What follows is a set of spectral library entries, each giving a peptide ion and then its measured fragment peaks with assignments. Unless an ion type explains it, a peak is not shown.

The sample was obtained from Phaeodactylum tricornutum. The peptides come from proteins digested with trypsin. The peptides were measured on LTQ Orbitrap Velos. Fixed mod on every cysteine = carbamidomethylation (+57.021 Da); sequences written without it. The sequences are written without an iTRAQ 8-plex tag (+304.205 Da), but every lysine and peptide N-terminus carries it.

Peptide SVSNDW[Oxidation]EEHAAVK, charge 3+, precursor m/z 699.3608
102.055 [11] immonium E, 110.071 [100] immonium H,
209.104 [8] int(HA), 249.097 [5] int(EH-H2O),
267.110 [6] int(EH), 305.209 [23] whole tag,
332.124 [5] int(W[Oxidation]E), 338.147 [7] int(EHA),
392.240 [17] b1, 415.262 [46] y5^2+,
451.315 [69] y1, 479.782 [7] y6^2+,
491.310 [19] b2, 550.384 [39] y2,
621.420 [79] y3, 645.341 [9] y8^2+,
692.456 [67] y4, 702.816 [55] b9^2+,
738.336 [37] b10^2+, 759.869 [5] y10^2+,
773.855 [29] b11^2+, 803.394 [6] y11^2+,
807.411 [66] b5, 823.391 [10] b12^2+,
829.515 [26] y5, 958.562 [8] y6,
1009.484 [19] b6, 1138.526 [28] b7,
1267.572 [68] b8
Estimated confidence: high

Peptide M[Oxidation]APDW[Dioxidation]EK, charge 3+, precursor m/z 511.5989
102.055 [12] immonium E, 305.209 [35] whole tag,
431.156 [14] int(PDW[Dioxidation]), 451.315 [81] y1,
452.244 [100] b1, 459.282 [14] b2-CH4SO,
495.287 [28] a2, 496.752 [11] y5-H2O^2+,
505.757 [40] y5^2+, 523.281 [70] b2,
560.198 [8] int(PDW[Dioxidation]E), 562.347 [13] y2-H2O,
580.357 [30] y2, 671.362 [5] b4-CH4SO,
735.365 [13] b4, 781.395 [6] y3-NH3,
798.429 [14] y3, 895.440 [3] y4-H2O,
913.451 [21] y4, 953.426 [5] b5,
1010.506 [11] y5
Estimated confidence: high